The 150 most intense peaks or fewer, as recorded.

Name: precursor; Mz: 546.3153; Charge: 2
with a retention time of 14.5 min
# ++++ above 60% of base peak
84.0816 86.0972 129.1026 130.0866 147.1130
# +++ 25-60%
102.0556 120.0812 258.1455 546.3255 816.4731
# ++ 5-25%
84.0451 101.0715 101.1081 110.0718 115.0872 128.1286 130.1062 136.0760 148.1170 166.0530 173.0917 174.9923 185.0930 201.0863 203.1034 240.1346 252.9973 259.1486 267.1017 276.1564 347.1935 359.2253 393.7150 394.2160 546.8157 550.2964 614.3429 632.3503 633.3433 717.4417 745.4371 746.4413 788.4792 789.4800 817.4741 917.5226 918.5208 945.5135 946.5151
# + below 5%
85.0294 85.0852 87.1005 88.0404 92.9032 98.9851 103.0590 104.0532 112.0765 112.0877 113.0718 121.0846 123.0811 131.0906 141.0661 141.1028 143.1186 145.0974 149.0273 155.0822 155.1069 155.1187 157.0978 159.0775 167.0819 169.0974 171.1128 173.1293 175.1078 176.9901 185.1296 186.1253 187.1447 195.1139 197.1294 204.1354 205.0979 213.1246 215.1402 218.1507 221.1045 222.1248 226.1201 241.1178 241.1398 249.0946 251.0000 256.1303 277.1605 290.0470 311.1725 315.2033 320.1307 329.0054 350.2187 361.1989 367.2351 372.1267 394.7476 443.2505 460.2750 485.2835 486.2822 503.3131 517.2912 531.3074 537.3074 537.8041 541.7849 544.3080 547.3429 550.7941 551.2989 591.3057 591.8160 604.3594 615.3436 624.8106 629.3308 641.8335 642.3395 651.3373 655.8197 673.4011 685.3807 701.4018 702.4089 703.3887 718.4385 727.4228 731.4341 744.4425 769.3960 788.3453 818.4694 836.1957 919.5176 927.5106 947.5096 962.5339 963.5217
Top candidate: FGRGLTLAEK, 0.99
Formula: C49H82N14O14; Precursor error: +2.3 ppm; Backbone bonds with an ion: 7 of 9; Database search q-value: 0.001; Protein: Aconitate hydratase A (acnA, A0A0K2G845); Residues: 24-33; Species: Nitrospira moscoviensis; Precursor neutral mass: 1090.616 Da; Order taken from the database: F1-G2, G4-L5
Peak identities: 84.0451 Imm-E-H2O, 84.0816 Imm-K-NH3, 85.0852 Imm-K-NH3 isotope, 86.0972 Imm-L/I, 87.1005 Imm-L/I isotope, 101.1081 Imm-K, 102.0556 Imm-E, 103.0590 Imm-E isotope, 112.0877 Imm-R-NH3, 120.0812 Imm-F, 121.0846 Imm-F isotope, 129.1026 y1-H2O+, 130.0866 y1-NH3+, 130.1062 y1-H2O+ isotope, 131.0906 y1-NH3+ isotope, 143.1186 internal GL-CO, 147.1130 y1+, 148.1170 y1+ isotope, 171.1128 internal GL, 173.0917 internal AE-CO, 185.1296 internal LA, 187.1447 internal LT-CO, 197.1294 internal LT-H2O, 201.0863 internal AE, 205.0979 b2+, 215.1402 internal LT, 258.1455 y2-H2O+, 259.1486 y2-H2O+ isotope, 276.1564 y2+, 277.1605 y2+ isotope, 347.1935 y3+, 361.1989 b3+, 443.2505 y4-NH3+, 460.2750 y4+, 503.3131 a5+, 531.3074 b5+, 537.3074 prec-H2O++, 537.8041 prec-NH3++, 604.3594 a6+, 614.3429 b6-H2O+, 615.3436 b6-H2O+ isotope, 632.3503 b6+, 717.4417 a7+, 718.4385 a7+ isotope, 727.4228 b7-H2O+, 731.4341 y7+, 745.4371 b7+, 746.4413 b7+ isotope, 788.4792 a8+, 789.4800 a8+ isotope, 816.4731 b8+, 817.4741 b8+ isotope, 917.5226 a9+, 918.5208 a9+ isotope, 919.5176 a9+ 2nd isotope, 927.5106 b9-H2O+, 945.5135 b9+, 946.5151 b9+ isotope

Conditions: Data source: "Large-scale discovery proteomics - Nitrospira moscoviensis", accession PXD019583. The material is from Nitrospira moscoviensis. Conditions of this sample: strain: M-1; genome: NZ_CP011801.1; material: cells; medium: NOB mineral salts medium with nitrite; setting: membrane bioreactor, steady state; extract: membrane protein fraction (DDM solubilised). Cleavage enzyme: trypsin. Tandem mass spectra were obtained on Q Exactive.